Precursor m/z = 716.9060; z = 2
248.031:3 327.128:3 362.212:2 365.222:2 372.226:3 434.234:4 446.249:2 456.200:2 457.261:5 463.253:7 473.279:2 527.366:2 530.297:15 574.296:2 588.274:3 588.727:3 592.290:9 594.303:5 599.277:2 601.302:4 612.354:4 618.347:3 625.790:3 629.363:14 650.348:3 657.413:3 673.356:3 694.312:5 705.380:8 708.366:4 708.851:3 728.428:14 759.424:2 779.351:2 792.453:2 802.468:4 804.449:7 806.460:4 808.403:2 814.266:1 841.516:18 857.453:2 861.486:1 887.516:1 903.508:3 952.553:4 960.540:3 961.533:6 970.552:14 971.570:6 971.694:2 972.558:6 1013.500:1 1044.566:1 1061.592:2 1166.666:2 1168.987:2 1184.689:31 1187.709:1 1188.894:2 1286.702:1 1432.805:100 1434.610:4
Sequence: TFK[hydroxyisobutyryl]EIVVGTPQK
Reliability: 90%
Not ruled out: -
Modifications: hydroxyisobutyrylation on K3; Chemical formula: C66H109N15O20; Calculated mass: 1431.7973 Da; Precursor error: +0.1 ppm; Share of listed intensity explained: 67%; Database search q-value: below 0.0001; Protein: Nuclear pore membrane glycoprotein 210 (Nup210, Q9QY81); Location: 1545-1556; Taxon: Mus musculus; Precursor neutral mass: 1431.797 Da; Order taken from the database: T1-F2, P10-Q11
Peak identities:
ion	m/z
y3	372.23
b3	463.25
y4	473.28
y5	530.30
b4-H2O	574.30
b4	592.29
y6	629.36
b5	705.38
y7	728.43
b6	804.45
y8	841.52
b7	903.51
y9-H2O	952.55
b8	960.54
y9	970.55
b9-NH3	1044.57
b9	1061.59
y10-H2O	1166.67
y10	1184.69
b11	1286.70
prec	1432.81

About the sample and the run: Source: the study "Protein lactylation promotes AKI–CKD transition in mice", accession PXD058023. The sample was prepared from Mus musculus. Recorded for this sample: material: kidney. Cleaved with trypsin. Acquisition was done on timsTOF Pro. Fragment peaks have been charge-reduced to 1+ wherever their charge could be determined.